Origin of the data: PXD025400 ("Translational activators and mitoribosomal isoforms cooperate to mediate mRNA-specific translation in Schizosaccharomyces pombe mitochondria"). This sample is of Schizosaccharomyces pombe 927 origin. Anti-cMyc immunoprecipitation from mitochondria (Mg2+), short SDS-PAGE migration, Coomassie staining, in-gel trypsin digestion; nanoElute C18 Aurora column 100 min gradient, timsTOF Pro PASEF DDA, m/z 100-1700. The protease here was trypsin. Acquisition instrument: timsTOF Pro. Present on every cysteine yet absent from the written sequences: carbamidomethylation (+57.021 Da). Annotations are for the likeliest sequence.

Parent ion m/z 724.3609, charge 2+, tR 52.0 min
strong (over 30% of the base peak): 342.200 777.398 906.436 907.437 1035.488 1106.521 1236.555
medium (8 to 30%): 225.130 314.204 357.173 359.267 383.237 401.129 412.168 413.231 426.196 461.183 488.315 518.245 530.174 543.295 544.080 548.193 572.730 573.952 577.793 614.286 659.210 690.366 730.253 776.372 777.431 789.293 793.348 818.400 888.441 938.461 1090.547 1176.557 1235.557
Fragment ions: 359.267: y3 +VLK, 488.315: y4 +E, 690.366: y6 +SD, 777.398: y7 +S, 906.436: y8 +E, 1035.488: y9 +E, 518.245: y9++, 1106.521: y10 +A, 1235.557: y11 +E, 342.200: b3 +IVE, 413.231: b4 +A, 888.441: y8-H2O, 314.204: a3, 907.437: y8 iso1
Ranked matches:
1. IVEAEESSDEVLK | very strong
Precursor mass error: -1.2 ppm | Matched intensity: 59% | Bonds covered: 8 of 12 | Source protein: Exocyst complex component sec6 (sec6, O74846) | Location: 220-232 | Taxon: Schizosaccharomyces pombe